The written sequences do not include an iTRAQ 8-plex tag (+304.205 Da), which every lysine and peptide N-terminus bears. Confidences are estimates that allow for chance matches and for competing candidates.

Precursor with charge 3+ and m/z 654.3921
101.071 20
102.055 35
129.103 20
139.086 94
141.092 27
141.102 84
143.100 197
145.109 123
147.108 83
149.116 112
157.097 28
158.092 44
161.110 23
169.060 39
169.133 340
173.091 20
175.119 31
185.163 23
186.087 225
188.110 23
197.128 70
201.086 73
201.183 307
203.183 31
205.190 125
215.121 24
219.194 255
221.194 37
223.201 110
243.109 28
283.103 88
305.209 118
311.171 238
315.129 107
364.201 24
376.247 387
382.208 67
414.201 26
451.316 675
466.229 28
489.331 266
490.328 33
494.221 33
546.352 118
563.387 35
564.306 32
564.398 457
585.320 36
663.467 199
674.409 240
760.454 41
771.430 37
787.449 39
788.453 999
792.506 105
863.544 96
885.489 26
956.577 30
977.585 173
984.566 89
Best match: ALGQNPVNAEVLK (confident)
PTMs: only the fixed ones; Formula: C73[13C]14H149N23[15N]2O25; Theoretical neutral mass: 1960.1567 Da; Error: -1.1 ppm; Explained intensity: 71%; Measured neutral mass: 1960.154 Da
Ions assigned: {"101.071": "imm Q", "102.055": "imm E", "158.092": "internal-GQ-CO", "169.133": "internal-PV-CO", "173.091": "internal-AE-CO", "186.087": "internal-GQ", "197.128": "internal-PV", "201.086": "internal-AE", "243.109": "internal-QN", "305.209": "tag ion", "311.171": "internal-NPV", "315.129": "internal-NAE", "376.247": "b1+", "382.208": "internal-PVNA", "451.316": "y1+", "489.331": "b2+", "546.352": "b3+", "564.398": "y2+", "663.467": "y3+", "674.409": "b4+", "760.454": "a5+", "771.430": "b5-NH3+", "788.453": "b5+", "792.506": "y4+", "863.544": "y5+", "956.577": "a7+", "977.585": "y6+", "984.566": "b7+"}

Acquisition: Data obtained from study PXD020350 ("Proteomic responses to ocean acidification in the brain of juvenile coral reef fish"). Sampled organism(s): Acanthochromis polyacanthus. Conditions of this sample: material: whole brain; time: juvenile, 5 weeks old; extract: protein, tryptic peptides, SCX fractionated; mixed channels: control and elevated CO2 (short-term, long-term, inter-generational) for sensitive and tolerant parental phenotypes. Digestion: trypsin. Analysis was carried out on Q Exactive HF.